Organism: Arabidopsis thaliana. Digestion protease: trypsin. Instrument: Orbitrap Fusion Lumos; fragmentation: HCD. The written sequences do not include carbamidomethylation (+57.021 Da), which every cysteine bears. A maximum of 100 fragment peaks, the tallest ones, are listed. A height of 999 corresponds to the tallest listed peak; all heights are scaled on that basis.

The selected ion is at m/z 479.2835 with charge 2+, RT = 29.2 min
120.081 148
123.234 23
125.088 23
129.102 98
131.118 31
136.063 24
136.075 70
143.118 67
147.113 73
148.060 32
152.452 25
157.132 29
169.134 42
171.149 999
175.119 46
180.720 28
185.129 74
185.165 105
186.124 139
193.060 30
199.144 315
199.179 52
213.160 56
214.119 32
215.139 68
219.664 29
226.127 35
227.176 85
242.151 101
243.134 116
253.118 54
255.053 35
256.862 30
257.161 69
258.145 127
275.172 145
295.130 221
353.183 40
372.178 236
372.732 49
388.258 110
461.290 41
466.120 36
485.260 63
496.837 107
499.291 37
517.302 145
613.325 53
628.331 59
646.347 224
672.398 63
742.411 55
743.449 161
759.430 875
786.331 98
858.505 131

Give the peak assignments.
* 147.113 = y1
* 275.172 = y2
* 388.258 = y3
* 517.302 = y4
* 646.347 = y5
* 759.430 = y6
* 858.505 = y7
* 199.144 = b2
* 129.102 = y1-H2O
* 257.161 = y2-H2O
* 258.145 = y2-NH3
* 499.291 = y4-H2O
* 628.331 = y5-H2O
* 742.411 = y6-NH3
* 171.149 = a2
* 185.165 = int VL-CO
* 213.160 = int VL
* 215.139 = int LE-CO
* 242.151 = int LQ
* 243.134 = int LE
* 372.178 = int LEE
* 485.260 = int LEEL

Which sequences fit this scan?
  VVLEELQK - 99%

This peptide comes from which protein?
3-ketoacyl-CoA synthase 10 (FDH, Q570B4), residues 455 to 462 (other genes whose proteins hold it: 1).

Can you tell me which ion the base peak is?
Ion: a2. m/z: 171.149. Corresponds to the first 2 residues (VV), charge 1+, minus CO.

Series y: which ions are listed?
y1, y2, y3, y4, y5, y6 and y7.